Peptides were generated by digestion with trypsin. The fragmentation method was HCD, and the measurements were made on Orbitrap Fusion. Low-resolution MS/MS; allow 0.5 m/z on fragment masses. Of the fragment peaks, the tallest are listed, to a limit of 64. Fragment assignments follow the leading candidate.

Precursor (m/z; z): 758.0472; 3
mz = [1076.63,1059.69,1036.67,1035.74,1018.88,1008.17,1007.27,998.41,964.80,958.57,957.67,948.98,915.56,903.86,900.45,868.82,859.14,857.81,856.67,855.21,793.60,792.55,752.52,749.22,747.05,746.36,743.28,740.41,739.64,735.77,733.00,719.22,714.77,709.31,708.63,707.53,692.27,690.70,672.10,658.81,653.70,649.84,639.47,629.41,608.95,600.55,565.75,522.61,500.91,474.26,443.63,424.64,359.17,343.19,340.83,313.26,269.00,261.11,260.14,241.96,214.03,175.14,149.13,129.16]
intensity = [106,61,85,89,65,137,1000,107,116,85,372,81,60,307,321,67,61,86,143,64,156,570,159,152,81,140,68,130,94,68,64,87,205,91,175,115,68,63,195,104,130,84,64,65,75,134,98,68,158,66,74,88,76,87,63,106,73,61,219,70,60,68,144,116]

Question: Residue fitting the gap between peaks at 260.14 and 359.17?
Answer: A gap of 99.03 fits valine (V), residue mass 99.07.

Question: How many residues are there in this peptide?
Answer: Residue count: 19.

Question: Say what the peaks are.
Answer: y17++ at 1007.27 | y13++ at 792.55 | y16++ at 957.67 | y15++ at 900.45 | b2+ at 260.14 | y8++ at 500.91 | y14++ at 856.67 | y15+++ at 600.55 | b3+ at 359.17 | b2-H2O+ at 241.96 | y1+ at 175.14 | b13++ at 743.28 | b4+ at 474.26 | b8+ at 915.56

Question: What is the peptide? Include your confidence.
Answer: MQVDSKPEELDNVDREIVR (almost certain)

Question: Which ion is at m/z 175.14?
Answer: The ion y1+ accounts for m/z 175.14: the last residue (R), charge 1+.

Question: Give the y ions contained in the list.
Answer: y1, y8, y13, y14, y15, y16 and y17.

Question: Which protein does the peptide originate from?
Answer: Chaperone protein ClpB (clpB, B7L2I0), residues 404 to 422.

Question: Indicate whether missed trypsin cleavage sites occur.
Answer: Yes, 1; the enzyme did not cut after R15.